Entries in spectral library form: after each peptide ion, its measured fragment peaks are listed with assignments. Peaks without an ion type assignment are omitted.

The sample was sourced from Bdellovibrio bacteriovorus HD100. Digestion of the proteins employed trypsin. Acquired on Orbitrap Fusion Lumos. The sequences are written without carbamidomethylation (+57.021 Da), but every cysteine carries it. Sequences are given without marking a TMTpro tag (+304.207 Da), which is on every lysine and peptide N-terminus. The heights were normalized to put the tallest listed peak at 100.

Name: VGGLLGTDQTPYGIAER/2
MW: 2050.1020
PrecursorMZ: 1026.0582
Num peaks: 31
304.1610 7 y(2)
305.2137 28 intact tag
318.1440 8 PYG internal
358.1724 12 y(3)-NH3
375.1985 12 y(3)
376.2874 42 a(1)
404.2826 100 b(1)
431.2278 7 PYGI internal
461.3045 24 b(2)
518.3243 34 b(3)
545.3032 10 y(5)
603.4147 22 a(4)
631.4102 64 b(4)
716.4945 9 a(5)
744.4938 47 b(5)
788.3925 18 y(7)-NH3
801.5181 9 b(6)
805.4179 38 y(7)
806.4221 38 y(7) isotope
902.5685 6 b(7)
906.4705 17 y(8)
1017.5754 46 b(8)
1034.5221 91 y(9)
1145.6384 15 b(9)
1246.6907 23 b(10)
1250.5859 10 y(11)
1307.6257 29 y(12)
1420.7067 19 y(13)
1421.7070 32 y(13) isotope
1590.8193 7 y(15)
1647.8308 30 y(16)
How sure: firm

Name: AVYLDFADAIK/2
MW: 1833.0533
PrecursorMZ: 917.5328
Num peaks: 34
305.2137 18 intact tag
334.1383 3 DFA internal
348.2564 14 a(1)
376.2509 93 b(1)
392.1819 3 YLD internal
405.1766 3 FADA internal
447.3242 13 a(2)
449.1649 3 DFAD internal
451.3194 100 y(1)
475.3191 71 b(2)
564.4034 34 y(2)
610.3869 11 a(3)
635.4401 71 y(3)
638.3823 63 b(3)
723.4693 7 a(4)
750.4665 34 y(4)
751.4664 41 b(4)
821.5046 23 y(5)
866.4922 82 b(5)
908.5297 8 parent-H2O++
968.5718 44 y(6)
985.5636 8 a(6)
1013.5594 25 b(6)
1065.5902 2 y(7)-H2O
1066.5873 3 b(7)-H2O
1083.6000 26 y(7)
1196.6818 19 y(8)
1199.6232 66 b(8)
1242.6686 3 a(9)
1270.6617 35 b(9)
1355.7517 4 a(10)
1359.7451 25 y(9)
1383.7473 25 b(10)
1458.8148 10 y(10)
How sure: firm